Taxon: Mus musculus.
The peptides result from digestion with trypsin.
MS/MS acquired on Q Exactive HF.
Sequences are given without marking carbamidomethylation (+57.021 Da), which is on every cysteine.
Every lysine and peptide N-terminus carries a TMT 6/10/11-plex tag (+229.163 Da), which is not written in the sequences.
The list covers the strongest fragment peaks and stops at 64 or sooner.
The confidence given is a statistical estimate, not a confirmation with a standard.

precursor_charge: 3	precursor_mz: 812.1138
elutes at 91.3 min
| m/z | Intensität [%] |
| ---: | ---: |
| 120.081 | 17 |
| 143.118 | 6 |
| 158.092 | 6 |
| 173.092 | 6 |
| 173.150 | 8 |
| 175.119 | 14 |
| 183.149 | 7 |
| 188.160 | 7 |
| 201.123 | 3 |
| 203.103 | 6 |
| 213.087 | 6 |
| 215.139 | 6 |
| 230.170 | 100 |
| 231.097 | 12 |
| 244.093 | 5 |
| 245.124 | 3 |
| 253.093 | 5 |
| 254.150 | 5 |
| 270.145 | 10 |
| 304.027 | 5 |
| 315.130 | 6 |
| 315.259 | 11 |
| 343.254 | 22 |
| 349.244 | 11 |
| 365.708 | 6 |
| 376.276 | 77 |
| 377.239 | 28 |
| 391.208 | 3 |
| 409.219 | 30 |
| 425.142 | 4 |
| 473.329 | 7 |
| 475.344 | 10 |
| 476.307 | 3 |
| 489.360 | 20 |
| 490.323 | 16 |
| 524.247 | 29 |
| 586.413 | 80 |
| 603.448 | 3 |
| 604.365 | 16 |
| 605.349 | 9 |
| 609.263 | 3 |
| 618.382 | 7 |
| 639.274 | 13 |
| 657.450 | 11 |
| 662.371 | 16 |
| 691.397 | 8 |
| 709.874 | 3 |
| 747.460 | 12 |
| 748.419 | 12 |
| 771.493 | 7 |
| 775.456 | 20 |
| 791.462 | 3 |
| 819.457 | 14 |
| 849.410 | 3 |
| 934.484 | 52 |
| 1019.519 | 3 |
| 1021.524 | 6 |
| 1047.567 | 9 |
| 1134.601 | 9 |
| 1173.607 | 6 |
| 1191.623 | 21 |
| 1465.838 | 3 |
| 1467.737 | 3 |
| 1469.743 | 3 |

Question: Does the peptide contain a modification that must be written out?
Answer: Negative.

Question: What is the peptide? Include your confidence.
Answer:
1. IFNSGADLSGITEENAPLK	very high

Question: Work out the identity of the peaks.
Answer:
376.276 y_1
489.360 y_2
586.413 y_3
657.450 y_4
771.493 y_5
343.254 b_1
490.323 b_2
604.365 b_3
691.397 b_4
748.419 b_5
819.457 b_6
934.484 b_7
1047.567 b_8
1134.601 b_9
1191.623 b_10
1173.607 b_10-18
315.259 a_1
791.462 a_6
201.123 internal LS
203.103 internal TE-28
213.087 internal TE-18
215.139 internal IT
231.097 internal TE
244.093 internal EN
315.130 internal ENA
120.081 F immonium
230.170 intact tag

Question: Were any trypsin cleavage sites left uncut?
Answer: Zero.

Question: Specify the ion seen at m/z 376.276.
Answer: m/z 376.276 represents y_1, namely the last residue (K), charge 1+.